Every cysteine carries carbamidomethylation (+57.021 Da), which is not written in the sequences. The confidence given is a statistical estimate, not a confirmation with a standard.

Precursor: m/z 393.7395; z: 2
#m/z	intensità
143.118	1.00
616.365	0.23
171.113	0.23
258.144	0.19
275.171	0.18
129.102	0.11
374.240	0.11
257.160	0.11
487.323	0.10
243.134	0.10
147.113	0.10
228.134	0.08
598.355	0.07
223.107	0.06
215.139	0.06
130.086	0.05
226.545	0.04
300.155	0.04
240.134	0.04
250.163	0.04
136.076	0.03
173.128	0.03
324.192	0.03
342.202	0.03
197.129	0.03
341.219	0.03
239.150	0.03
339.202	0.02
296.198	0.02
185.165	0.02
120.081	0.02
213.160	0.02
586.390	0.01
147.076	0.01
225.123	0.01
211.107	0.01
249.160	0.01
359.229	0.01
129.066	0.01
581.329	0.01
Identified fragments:
mz,ion
147.113,y(1) +K
275.171,y(2) +Q
374.240,y(3) +V
487.323,y(4) +L
616.365,y(5) +E
171.113,b(2) +GL
300.155,b(3) +E
129.102,y(1)-H2O
130.086,y(1)-NH3
257.160,y(2)-H2O
258.144,y(2)-NH3
598.355,y(5)-H2O
143.118,a(2)
185.165,internal LV-CO
213.160,internal LV
215.139,internal LE-CO
225.123,internal LE-H2O
228.134,internal VQ
243.134,internal LE
324.192,internal ELV-H2O
341.219,internal LVQ
342.202,internal ELV
Sequence: GLELVQK
Match confidence: 0.99
Mods: none
Formula: C35H63N9O11
Monoisotopic mass: 785.4647 Da
Error: -0.3 ppm
Matched intensity: 87%
Bonds covered: 5 of 6
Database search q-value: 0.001
Protein: Alanine--tRNA ligase (alaS, A0AAE5XBR6)
Position in protein: 367-373
Observed mass: 785.464 Da

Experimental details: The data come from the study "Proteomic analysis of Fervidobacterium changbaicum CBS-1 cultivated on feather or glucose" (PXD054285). Species of origin: Fervidobacterium changbaicum. Sample conditions: strain: CBS-1; genome: CP026721. The protein sample was treated with trypsin for digestion. Source instrument: Orbitrap Exploris 480.